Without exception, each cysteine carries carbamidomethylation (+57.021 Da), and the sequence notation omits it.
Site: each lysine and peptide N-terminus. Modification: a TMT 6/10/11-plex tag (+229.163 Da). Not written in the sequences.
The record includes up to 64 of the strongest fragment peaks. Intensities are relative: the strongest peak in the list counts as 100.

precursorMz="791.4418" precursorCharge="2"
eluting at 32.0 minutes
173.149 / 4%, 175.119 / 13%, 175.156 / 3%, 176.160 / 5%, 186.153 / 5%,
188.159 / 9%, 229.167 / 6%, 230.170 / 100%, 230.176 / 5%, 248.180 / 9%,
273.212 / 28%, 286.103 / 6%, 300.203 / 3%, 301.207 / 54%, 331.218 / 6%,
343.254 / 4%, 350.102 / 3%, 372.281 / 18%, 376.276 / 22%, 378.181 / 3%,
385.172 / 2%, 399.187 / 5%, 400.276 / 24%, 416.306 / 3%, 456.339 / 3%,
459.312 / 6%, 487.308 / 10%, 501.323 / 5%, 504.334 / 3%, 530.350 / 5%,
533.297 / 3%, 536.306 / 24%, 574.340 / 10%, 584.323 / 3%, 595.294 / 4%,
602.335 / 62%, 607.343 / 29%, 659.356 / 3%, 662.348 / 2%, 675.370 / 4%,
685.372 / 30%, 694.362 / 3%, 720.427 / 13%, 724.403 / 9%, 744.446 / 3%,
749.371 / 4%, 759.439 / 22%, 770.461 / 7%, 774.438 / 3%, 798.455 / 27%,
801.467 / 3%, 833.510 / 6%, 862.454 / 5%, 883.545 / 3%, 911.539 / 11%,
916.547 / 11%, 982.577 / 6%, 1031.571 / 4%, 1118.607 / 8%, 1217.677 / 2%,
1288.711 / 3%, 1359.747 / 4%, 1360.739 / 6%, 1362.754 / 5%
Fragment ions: 376.276 [y1 +K] | 536.306 [y2 +C] | 607.343 [y3 +A] | 720.427 [y4 +I] | 833.510 [y5 +L] | 301.207 [b1 +A] | 400.276 [b2 +V] | 487.308 [b3 +S] | 602.335 [b4 +D] | 749.371 [b5 +M(+15.99)] | 862.454 [b6 +L] | 916.547 [y6-CH4SO] | 1031.571 [y7-CH4SO] | 1118.607 [y8-CH4SO] | 1217.677 [y9-CH4SO] | 584.323 [b4-H2O] | 685.372 [b5-CH4SO] | 798.455 [b6-CH4SO] | 911.539 [b7-CH4SO] | 982.577 [b8-CH4SO] | 273.212 [a1] | 372.281 [a2] | 459.312 [a3] | 574.340 [a4] | 759.439 [parent-CH4SO²⁺] | 350.102 [SDM(+15.99) internal] | 230.170 [tag ion]
ID: AVSDM(+15.99)LIACK (confidence 0.99)
Chemical formula: C62[13C]8H122N14[15N]2O20S2; Cleavages seen: 9 of 9; Order not fixed by the main ion series: none

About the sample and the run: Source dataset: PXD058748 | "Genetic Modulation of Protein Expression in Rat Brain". Source species: Rattus norvegicus. Sample conditions: material: whole brain. Enzyme: trypsin. How were the spectra acquired? On Orbitrap Fusion, using HCD.